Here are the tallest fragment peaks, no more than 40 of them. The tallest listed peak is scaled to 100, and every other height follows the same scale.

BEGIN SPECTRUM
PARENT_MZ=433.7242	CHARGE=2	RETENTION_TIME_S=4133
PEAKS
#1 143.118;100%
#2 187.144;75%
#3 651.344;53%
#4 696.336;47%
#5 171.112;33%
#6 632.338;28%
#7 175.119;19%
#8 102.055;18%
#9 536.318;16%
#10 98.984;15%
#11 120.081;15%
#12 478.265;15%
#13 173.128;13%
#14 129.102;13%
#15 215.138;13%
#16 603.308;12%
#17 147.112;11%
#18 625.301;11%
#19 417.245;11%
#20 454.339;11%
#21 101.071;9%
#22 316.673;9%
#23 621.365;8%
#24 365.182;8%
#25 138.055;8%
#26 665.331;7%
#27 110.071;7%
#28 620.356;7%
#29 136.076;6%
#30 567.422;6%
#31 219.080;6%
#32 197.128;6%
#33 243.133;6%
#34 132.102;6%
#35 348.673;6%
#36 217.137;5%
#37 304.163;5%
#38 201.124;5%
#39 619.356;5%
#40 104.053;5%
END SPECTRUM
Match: AVAM[Oxidation]LW[Dioxidation]K
How sure: 0.90
Alternatives: nothing close
Mods: oxidation on M4 and dioxidation on W6
Calculated mass: 865.4368 Da
Mass error: -3.4 ppm
Bond coverage: 5 of 6
Protein: Succinate dehydrogenase [ubiquinone] cytochrome b small subunit (Sdhd, A0A8C2MWA6)
Location: 152-158
Protein's organism: Cricetulus griseus
Measured neutral mass: 865.434 Da
Residues whose order the peaks leave open: A1-V2
Annotated peaks: {"104.053": "imm. M", "129.102": "y1-H2O", "143.118": "a2", "147.112": "y1", "171.112": "b2", "316.673": "y5-CH4SO++", "348.673": "y5++", "365.182": "y2", "478.265": "y3", "625.301": "y4", "632.338": "y5-CH4SO", "696.336": "y5"}

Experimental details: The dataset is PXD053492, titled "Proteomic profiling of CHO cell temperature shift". Taxon: Cricetulus griseus. Experimental condition: strain: CHO-K1 (monoclonal antibody producing); material: cells; medium: SFM-II; treatment: 37 °C (no shift). Protease used: trypsin. Mass spectrometer Orbitrap Eclipse, fragmentation HCD.